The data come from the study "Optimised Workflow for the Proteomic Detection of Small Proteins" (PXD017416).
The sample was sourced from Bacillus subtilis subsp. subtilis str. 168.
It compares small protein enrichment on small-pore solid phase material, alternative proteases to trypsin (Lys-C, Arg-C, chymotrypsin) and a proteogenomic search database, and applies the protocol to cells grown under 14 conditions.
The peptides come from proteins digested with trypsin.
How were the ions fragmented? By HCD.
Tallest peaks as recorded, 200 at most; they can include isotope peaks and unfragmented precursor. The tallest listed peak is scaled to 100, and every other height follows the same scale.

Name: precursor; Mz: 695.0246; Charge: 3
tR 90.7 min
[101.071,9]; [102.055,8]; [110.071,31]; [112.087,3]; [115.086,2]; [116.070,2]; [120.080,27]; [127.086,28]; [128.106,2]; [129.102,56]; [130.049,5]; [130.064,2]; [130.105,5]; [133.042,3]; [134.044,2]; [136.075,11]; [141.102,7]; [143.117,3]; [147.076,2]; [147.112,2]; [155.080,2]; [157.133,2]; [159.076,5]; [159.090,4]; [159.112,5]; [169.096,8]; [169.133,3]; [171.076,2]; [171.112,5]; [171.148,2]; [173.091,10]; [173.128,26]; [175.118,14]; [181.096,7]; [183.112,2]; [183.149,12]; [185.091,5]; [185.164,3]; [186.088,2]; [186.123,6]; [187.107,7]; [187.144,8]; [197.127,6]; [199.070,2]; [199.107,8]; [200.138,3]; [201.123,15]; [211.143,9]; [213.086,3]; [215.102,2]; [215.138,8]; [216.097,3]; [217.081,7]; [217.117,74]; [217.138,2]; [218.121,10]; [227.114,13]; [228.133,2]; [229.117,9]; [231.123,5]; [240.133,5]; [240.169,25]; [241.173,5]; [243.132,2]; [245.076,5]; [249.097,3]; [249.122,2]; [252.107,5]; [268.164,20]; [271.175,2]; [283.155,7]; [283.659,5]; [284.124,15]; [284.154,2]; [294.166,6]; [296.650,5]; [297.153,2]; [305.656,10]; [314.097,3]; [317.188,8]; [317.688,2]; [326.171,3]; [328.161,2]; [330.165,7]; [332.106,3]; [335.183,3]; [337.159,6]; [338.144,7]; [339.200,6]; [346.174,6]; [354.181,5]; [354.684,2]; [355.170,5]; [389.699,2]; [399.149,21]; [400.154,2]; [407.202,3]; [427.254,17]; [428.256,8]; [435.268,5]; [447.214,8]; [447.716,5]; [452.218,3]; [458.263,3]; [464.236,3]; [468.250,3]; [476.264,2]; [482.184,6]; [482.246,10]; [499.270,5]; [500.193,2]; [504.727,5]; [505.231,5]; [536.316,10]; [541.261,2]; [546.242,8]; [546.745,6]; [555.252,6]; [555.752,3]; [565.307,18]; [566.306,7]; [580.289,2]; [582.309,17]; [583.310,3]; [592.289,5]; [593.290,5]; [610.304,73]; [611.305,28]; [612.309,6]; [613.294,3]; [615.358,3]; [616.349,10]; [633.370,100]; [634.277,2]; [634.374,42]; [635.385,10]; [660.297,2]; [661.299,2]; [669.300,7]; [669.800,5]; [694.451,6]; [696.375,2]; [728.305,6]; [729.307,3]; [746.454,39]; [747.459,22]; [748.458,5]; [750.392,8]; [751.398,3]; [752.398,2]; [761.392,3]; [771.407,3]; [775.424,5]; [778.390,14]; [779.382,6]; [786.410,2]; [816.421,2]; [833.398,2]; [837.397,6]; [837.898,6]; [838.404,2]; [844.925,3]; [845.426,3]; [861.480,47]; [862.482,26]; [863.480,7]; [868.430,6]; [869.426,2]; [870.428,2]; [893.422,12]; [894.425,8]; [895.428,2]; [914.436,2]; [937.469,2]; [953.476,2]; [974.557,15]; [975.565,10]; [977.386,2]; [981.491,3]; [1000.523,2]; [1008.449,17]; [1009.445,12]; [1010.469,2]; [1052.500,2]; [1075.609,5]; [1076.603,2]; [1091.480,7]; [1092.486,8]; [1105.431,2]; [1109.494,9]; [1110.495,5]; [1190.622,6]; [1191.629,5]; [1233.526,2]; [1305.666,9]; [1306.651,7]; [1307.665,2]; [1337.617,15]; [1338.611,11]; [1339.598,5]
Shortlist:
1) RHTSQPADDTLDIPTFLR	confident, 99%
PTMs: none | Chemical formula: C90H143N27O30 | Monoisotopic mass: 2082.0494 Da | Bond coverage: 15 of 17 | Measured neutral mass: 2082.052 Da | Cleavage: one end was not made by the enzyme | Stretches of unproven order: R1-H2, F16-L17
Marked peaks: y5+ (633.370), b5+ (610.304), y7+ (861.480), y5+ isotope (634.374), y6+ (746.454), imm H (110.071), b5+ isotope (611.305), imm F (120.080), y7+ isotope (862.482), y6+ isotope (747.459), internal PADD (399.149), b9+ (1008.449), a5+ (582.309), y8+ (974.557), internal LD-CO (201.123), b12+ (1337.617), internal PAD (284.124), y1+ (175.118), b7+ (778.390), internal IP-CO (183.149), b8+ (893.422), b9+ isotope (1009.445), b12+ isotope (1338.611), y5-NH3+ (616.349), b5++ (305.656), b4+ (482.246), y4+ (536.316), y8+ isotope (975.565), imm Q (101.071), internal LD (229.117), internal IP (211.143), b10+ (1109.494), y11+ (1305.666), y5++ (317.188), internal TL-CO (187.144), internal PA (169.096), b8+ isotope (894.425), internal TL (215.138), b10-H2O++ (546.242), b10-H2O+ isotope (1092.486), b8++ (447.214), internal PT (199.107), internal DT (217.081), internal PT-H2O (181.096), internal PA-CO (141.102), internal DTL (330.165), b12++ (669.300), b10-H2O+ (1091.480), y7+ 2nd isotope (863.480), b2+ (294.166), b5+ 2nd isotope (612.309), b10-H2O++ isotope (546.745), b10++ (555.252), internal PTF (346.174), internal TL-H2O (197.127), b9++ (504.727), y9+ (1075.609), b8++ isotope (447.716), b5-H2O+ (592.289), b9++ isotope (505.231), b5-H2O++ (296.650), y3+ (435.268), internal PT-CO (171.112), b12++ isotope (669.800), y6+ 2nd isotope (748.458), b10+ isotope (1110.495), b6++ (354.181), y5-H2O+ (615.358), internal DDT-H2O (314.097), y15++ isotope (845.426), internal DDT (332.106), internal DIP (326.171), b4-H2O+ (464.236), internal SQ (216.097), y15++ (844.925), b10++ isotope (555.752), imm R-NH3 (112.087), a5+ isotope (583.310), b7++ (389.699), internal DT-H2O (199.070), internal QPA (297.153), internal PADD isotope (400.154), b8+ 2nd isotope (895.428), internal PADDT (500.193), b12-H2O++ (660.297), internal TF (249.122), b6++ isotope (354.684), y2-NH3+ (271.175), y5++ isotope (317.688), y9+ isotope (1076.603)